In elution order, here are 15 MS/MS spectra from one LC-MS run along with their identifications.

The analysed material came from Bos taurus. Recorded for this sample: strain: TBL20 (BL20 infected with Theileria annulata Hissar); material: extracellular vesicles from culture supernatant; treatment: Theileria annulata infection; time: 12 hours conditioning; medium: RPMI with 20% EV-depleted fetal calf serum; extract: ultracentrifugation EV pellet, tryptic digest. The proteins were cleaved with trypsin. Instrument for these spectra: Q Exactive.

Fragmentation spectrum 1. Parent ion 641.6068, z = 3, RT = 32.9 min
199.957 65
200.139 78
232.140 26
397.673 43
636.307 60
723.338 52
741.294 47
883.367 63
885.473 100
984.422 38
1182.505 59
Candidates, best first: {"NLC[Carbamidomethyl]THDPTTC[Carbamidomethyl]SFQEGR": 0.90}
PTMs: carbamidomethylation on C3 and carbamidomethylation on C10; Theoretical neutral mass: 1921.8047 Da; Explained intensity: 67%; Protein match: Plexin-A2 (PLXNA2, A0AAA9T860); Precursor neutral mass: 1921.799 Da
Ion assignments:
y2 +GR	232.140
y5 +FQE	636.307
y6 +S	723.338
y7 +C[Carbamidomethyl]	883.367
y8 +T	984.422
y10 +PT	1182.505
b6	741.294
a2	200.139

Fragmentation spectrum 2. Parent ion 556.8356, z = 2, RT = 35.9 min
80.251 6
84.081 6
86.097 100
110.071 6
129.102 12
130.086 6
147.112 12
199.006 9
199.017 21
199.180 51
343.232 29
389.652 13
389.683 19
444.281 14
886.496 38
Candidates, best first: {"LIGNTAVTPVK": 0.90}
PTMs: none; Theoretical neutral mass: 1111.6601 Da; Explained intensity: 79%; Precursor neutral mass: 1111.657 Da
Ion assignments:
y1 +K	147.112
y3 +PV	343.232
y4 +T	444.281
y9	886.496
y1-H2O	129.102
y1-NH3	130.086
a2	199.180
immonium K-NH3	84.081
immonium L/I	86.097

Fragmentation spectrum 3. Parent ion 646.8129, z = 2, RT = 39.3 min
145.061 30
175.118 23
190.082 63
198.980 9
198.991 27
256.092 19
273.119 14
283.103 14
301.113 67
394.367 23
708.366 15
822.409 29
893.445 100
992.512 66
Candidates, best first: {"DANVLSEQGGFR": 0.90}
PTMs: none; Theoretical neutral mass: 1291.6157 Da; Explained intensity: 57%; Protein match: Calmodulin regulated spectrin associated protein 1 (CAMSAP1, F1MYW2); Precursor neutral mass: 1291.611 Da
Ion assignments:
y1 +R	175.118
y8	893.445
y9 +V	992.512
b3 +DAN	301.113
b3-H2O	283.103
a3	273.119

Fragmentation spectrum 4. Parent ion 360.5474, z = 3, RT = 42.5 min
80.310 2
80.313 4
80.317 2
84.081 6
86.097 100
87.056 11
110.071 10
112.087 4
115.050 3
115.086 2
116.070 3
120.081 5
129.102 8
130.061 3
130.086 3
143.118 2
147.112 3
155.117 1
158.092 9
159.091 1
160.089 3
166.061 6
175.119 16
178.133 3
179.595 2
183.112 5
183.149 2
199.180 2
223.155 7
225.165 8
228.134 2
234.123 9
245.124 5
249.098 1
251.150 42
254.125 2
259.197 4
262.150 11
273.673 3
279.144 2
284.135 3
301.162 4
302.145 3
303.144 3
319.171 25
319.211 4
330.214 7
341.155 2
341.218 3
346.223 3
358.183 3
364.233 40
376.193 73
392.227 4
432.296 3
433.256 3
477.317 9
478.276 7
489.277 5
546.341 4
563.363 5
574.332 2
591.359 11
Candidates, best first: {"LHLLNLGGSR": 0.99}
PTMs: none; Theoretical neutral mass: 1078.6247 Da; Explained intensity: 77%; Protein match: Coagulation factor V (F5, Q28107); Precursor neutral mass: 1078.620 Da
Ion assignments:
y1 +R	175.119
y2 +S	262.150
y3 +G	319.171
y3++	160.089
y4 +G	376.193
y5 +L	489.277
b2 +LH	251.150
b3 +L	364.233
b4 +L	477.317
b5 +N	591.359
y1-NH3	158.092
y2-NH3	245.124
y3-H2O	301.162
y3-NH3	302.145
y4-H2O	358.183
y4-H2O++	179.595
b3-H2O	346.223
b5-NH3	574.332
a2	223.155
a5	563.363
internal GG	115.050
internal LN	228.134
internal LLN	341.218
internal HLLN	478.276
immonium L/I	86.097
immonium N	87.056
immonium H	110.071
immonium R-NH3	112.087

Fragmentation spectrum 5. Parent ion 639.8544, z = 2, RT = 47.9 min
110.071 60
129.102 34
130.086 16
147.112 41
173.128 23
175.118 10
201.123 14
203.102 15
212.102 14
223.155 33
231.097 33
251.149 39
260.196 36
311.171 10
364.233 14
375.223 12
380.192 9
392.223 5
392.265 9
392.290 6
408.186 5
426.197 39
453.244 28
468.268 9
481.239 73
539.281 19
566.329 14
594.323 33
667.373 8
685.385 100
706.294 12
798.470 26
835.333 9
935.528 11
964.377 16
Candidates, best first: {"TELHIPNVDLK": 0.99}
PTMs: none; Theoretical neutral mass: 1277.6980 Da; Explained intensity: 87%; Protein match: Basigin (BSG, A0AAA9SSZ2); Precursor neutral mass: 1277.694 Da
Ion assignments:
y1 +K	147.112
y2 +L	260.196
y3 +D	375.223
y6 +PNV	685.385
y7 +I	798.470
y8 +H	935.528
y8++	468.268
b2 +TE	231.097
b4 +LH	481.239
b5 +I	594.323
y1-H2O	129.102
y1-NH3	130.086
y6-H2O	667.373
a2	203.102
a4	453.244
a5	566.329
internal PN	212.102
internal LH-CO	223.155
internal LH	251.149
internal PNV	311.171
internal LHI	364.233
internal ELH	380.192
internal PNVD	426.197
internal PNVDL	539.281
immonium H	110.071

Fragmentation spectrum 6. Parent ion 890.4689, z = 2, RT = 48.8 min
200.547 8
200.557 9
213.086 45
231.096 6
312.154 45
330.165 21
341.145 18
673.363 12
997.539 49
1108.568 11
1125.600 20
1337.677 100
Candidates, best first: {"ETVIPDQPQVAEANLR": 0.90}
PTMs: none; Theoretical neutral mass: 1778.9163 Da; Explained intensity: 95%; Protein match: Choline transporter-like protein (SLC44A1, A0AAA9T4C9); Precursor neutral mass: 1778.923 Da
Ion assignments:
y6	673.363
y9 +PQV	997.539
y10 +Q	1125.600
y12 +PD	1337.677
b2 +ET	231.096
b3 +V	330.165
y10-NH3	1108.568
b2-H2O	213.086
b3-H2O	312.154
internal PDQ	341.145

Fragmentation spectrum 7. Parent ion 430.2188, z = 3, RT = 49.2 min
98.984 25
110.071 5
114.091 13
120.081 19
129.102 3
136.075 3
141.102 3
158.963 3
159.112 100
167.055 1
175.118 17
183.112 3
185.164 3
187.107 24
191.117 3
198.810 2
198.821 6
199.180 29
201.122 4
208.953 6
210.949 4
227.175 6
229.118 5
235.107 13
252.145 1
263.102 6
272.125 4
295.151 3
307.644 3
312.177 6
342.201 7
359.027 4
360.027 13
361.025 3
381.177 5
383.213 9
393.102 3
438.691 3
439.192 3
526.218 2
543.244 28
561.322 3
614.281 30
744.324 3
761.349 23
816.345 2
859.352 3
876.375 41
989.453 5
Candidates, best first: {"SVLLDFAC[Carbamidomethyl]AHR": 0.99}
PTMs: carbamidomethylation on C8; Theoretical neutral mass: 1287.6394 Da; Explained intensity: 79%; Protein match: Leucyl-cystinyl aminopeptidase (LNPEP, A0A3Q1MG97); Precursor neutral mass: 1287.635 Da
Ion assignments:
y1 +R	175.118
y2 +H	312.177
y3 +A	383.213
y4 +C[Carbamidomethyl]	543.244
y4++	272.125
y5 +A	614.281
y5++	307.644
y6 +F	761.349
y6++	381.177
y7 +D	876.375
y7++	438.691
y8 +L	989.453
b2 +SV	187.107
y2-NH3	295.151
y4-NH3	526.218
y6-NH3	744.324
y7-NH3	859.352
a2	159.112
internal LL-CO	199.180
internal LD-CO	201.122
internal LL	227.175
internal LD	229.118
internal DF-CO	235.107
internal DF	263.102
internal LLD	342.201
immonium H	110.071
immonium F	120.081

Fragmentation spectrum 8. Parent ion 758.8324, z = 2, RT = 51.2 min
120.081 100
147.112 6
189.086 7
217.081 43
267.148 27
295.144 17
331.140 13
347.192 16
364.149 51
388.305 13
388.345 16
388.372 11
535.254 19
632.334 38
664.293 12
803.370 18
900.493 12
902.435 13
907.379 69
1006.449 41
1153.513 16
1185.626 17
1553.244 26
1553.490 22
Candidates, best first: {"TDFFVGGEEGMAEK": 0.99}
PTMs: none; Theoretical neutral mass: 1515.6552 Da; Explained intensity: 68%; Protein match: Nuclear migration protein nudC (NUDC, Q17QG2); Precursor neutral mass: 1515.650 Da
Ion assignments:
y1 +K	147.112
y3 +AE	347.192
y5 +GM	535.254
y6 +E	664.293
y9 +GGE	907.379
y10 +V	1006.449
y11 +F	1153.513
b2 +TD	217.081
b3 +F	364.149
a2	189.086
internal FF-CO	267.148
internal FF	295.144
immonium F	120.081

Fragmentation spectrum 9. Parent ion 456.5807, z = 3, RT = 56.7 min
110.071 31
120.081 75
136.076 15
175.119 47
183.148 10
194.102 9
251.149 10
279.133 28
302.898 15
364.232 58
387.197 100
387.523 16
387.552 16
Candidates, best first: {"LLHILEFDPDR": 0.90}
PTMs: none; Theoretical neutral mass: 1366.7245 Da; Explained intensity: 77%; Protein match: Phospholipid-transporting ATPase (ATP11B, A0A3Q1LM90); Precursor neutral mass: 1366.720 Da
Ion assignments:
y1 +R	175.119
y3 +PD	387.197
y3++	194.102
b3 +LLH	364.232
internal LH	251.149
immonium H	110.071
immonium F	120.081

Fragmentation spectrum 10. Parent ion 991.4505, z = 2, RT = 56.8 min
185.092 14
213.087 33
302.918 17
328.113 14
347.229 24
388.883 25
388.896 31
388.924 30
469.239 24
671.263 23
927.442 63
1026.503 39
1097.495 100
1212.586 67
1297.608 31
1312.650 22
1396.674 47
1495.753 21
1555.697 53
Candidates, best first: {"DPDQNTVWVSSQDYSLK": 0.90}
PTMs: none; Theoretical neutral mass: 1980.9065 Da; Explained intensity: 41%; Protein match: Lymphocyte antigen 9 (LY9, A0A3Q1MKN9); Precursor neutral mass: 1980.886 Da
Ion assignments:
y3 +SLK	347.229
y8	927.442
y9 +V	1026.503
y10 +W	1212.586
b2 +DP	213.087
b3 +D	328.113
b6 +QNT	671.263
a2	185.092
Probably mixed in: TVTNAVVTVPAYFNDSQR, charge 2, m/z 991.50; its peaks: y9 1097.495, y11 1297.608, y12 1396.674, y13 1495.753

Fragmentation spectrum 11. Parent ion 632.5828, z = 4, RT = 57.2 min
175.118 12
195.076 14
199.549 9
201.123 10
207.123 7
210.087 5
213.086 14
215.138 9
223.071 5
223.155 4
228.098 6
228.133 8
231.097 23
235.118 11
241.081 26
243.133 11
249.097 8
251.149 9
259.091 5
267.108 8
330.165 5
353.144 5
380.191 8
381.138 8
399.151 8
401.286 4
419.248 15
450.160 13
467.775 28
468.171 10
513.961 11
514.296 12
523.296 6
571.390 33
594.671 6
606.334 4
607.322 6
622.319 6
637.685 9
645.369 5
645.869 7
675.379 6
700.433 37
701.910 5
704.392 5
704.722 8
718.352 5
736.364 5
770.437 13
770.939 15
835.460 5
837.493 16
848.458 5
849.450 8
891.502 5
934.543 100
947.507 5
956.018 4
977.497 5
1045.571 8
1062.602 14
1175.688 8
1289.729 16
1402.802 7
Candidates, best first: {"EEGTSLELEHLNLQPHEGLLLR": 0.99}
PTMs: none; Theoretical neutral mass: 2526.3078 Da; Explained intensity: 81%; Protein match: SLC3A2 protein (SLC3A2, Q08DL0); Precursor neutral mass: 2526.302 Da
Ion assignments:
y1 +R	175.118
y3 +LL	401.286
y5 +GL	571.390
y6 +E	700.433
y7 +H	837.493
y7++	419.248
y8 +P	934.543
y8++	467.775
y9 +Q	1062.602
y10 +L	1175.688
y11 +N	1289.729
y11++	645.369
y12 +L	1402.802
y12++	701.910
y13++ +H	770.437
y13+++	513.961
y15++ +LE	891.502
y15+++	594.671
y16++ +E	956.018
y16+++	637.685
y17+++ +L	675.379
y18+++ +S	704.392
b2 +EE	259.091
y9-NH3	1045.571
y9-NH3++	523.296
y16-NH3++	947.507
b2-H2O	241.081
b4-H2O	399.151
a2	231.097
internal SL	201.123
internal PH-CO	207.123
internal LE-CO	215.138
internal HL-CO	223.155
internal LN	228.133
internal PH	235.118
internal LE	243.133
internal EH-H2O	249.097
internal HL	251.149
internal EH	267.108
internal SLE	330.165
internal LEH	380.191
y13+++ iso1	514.296
y11++ iso1	645.869
y18+++ iso1	704.722
y13++ iso1	770.939

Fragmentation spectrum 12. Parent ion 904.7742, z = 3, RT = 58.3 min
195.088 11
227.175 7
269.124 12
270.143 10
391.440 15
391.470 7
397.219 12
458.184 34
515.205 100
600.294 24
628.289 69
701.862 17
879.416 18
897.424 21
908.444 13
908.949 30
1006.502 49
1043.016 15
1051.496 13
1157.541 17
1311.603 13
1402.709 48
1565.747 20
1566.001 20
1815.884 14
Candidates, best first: {"[Acetyl]-MFHGIPATPGMGAPGNKPELYEEVK": 0.90}
PTMs: acetylation on the N-terminus; Theoretical neutral mass: 2711.3087 Da; Explained intensity: 79%; Protein match: Vacuolar protein sorting-associated protein 28 homolog (VPS28, Q3T178); Precursor neutral mass: 2711.301 Da
Ion assignments:
y8	1006.502
y12	1402.709
y12++	701.862
y17	1815.884
y17++	908.444
y20++ +PAT	1043.016
b3 +[Acetyl]-MFH	458.184
b4 +G	515.205
b5 +I	628.289
b8 +PAT	897.424
b10 +PG	1051.496
b8-H2O	879.416
a5	600.294
internal HG	195.088
internal PGN	269.124
internal PAT	270.143
internal PGNK	397.219

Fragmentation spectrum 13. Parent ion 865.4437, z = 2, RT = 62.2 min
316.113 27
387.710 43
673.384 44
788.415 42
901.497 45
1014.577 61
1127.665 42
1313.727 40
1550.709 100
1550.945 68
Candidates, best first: {"ESAEGEIIIDDINIAK": 0.90}
PTMs: none; Theoretical neutral mass: 1728.8782 Da; Explained intensity: 59%; Protein match: Multidrug resistance-associated protein 1 (ABCC1, Q8HXQ5); Precursor neutral mass: 1728.873 Da
Ion assignments:
y6	673.384
y7 +D	788.415
y8 +I	901.497
y9 +I	1014.577
y10 +I	1127.665
y12 +GE	1313.727
internal EGE	316.113

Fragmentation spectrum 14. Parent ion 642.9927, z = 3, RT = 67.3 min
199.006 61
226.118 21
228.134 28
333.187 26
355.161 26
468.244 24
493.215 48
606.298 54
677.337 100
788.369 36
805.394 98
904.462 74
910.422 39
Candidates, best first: {"VGDPQELNGIVQALC[Carbamidomethyl]GTR": 0.90}
PTMs: carbamidomethylation on C15; Theoretical neutral mass: 1925.9629 Da; Explained intensity: 90%; Protein match: Fatty acid synthase (FASN, Q71SP7); Precursor neutral mass: 1925.956 Da
Ion assignments:
y3 +GTR	333.187
y4 +C[Carbamidomethyl]	493.215
y5 +L	606.298
y6 +A	677.337
y7 +Q	805.394
y8 +V	904.462
b9	910.422
y7-NH3	788.369
internal PQ	226.118
internal LN	228.134
internal PQE	355.161
internal PQEL	468.244

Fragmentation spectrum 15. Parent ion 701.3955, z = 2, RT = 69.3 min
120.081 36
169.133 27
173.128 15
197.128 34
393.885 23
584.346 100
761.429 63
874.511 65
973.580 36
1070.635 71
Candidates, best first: {"FSPPVISVTWLR": 0.90}
PTMs: none; Theoretical neutral mass: 1400.7816 Da; Explained intensity: 92%; Precursor neutral mass: 1400.776 Da
Ion assignments:
y6	761.429
y7 +I	874.511
y8 +V	973.580
y9 +P	1070.635
y10++ +P	584.346
internal PV-CO	169.133
internal PV	197.128
immonium F	120.081